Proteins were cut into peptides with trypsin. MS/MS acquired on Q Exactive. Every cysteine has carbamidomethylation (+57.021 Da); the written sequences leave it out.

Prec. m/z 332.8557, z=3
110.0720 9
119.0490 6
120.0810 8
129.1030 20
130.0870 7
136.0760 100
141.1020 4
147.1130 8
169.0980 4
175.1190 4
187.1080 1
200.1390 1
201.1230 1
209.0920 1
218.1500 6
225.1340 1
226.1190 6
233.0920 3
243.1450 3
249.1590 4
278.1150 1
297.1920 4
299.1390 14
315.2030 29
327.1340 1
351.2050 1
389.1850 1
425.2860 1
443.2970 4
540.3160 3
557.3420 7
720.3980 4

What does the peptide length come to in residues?
Length: 8 residues.

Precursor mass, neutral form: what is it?
995.545 Da = 3 × (m/z − 1.00728).

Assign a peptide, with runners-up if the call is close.
IYYNKPAK (very high, 99%)

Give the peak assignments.
147.1130	y1
218.1500	y2
315.2030	y3
443.2970	y4
557.3420	y5
720.3980	y6
129.1030	y1-H2O
130.0870	y1-NH3
200.1390	y2-H2O
201.1230	y2-NH3
297.1920	y3-H2O
425.2860	y4-H2O
540.3160	y5-NH3
249.1590	a2
141.1020	internal PA-CO
169.0980	internal PA
243.1450	internal NK
278.1150	internal YN
299.1390	internal YY-CO
327.1340	internal YY
136.0760	Imm-Y

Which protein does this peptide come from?
Sulfite reductase [NADPH] subunit beta (cys-4, Q7S8U6), residues 901 to 908.

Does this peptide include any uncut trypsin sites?
Zero.

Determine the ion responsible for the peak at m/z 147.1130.
Assignment for m/z 147.1130: y1, i.e. the last residue (K), charge 1+.

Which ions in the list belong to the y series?
y1, y2, y3, y4, y5 and y6.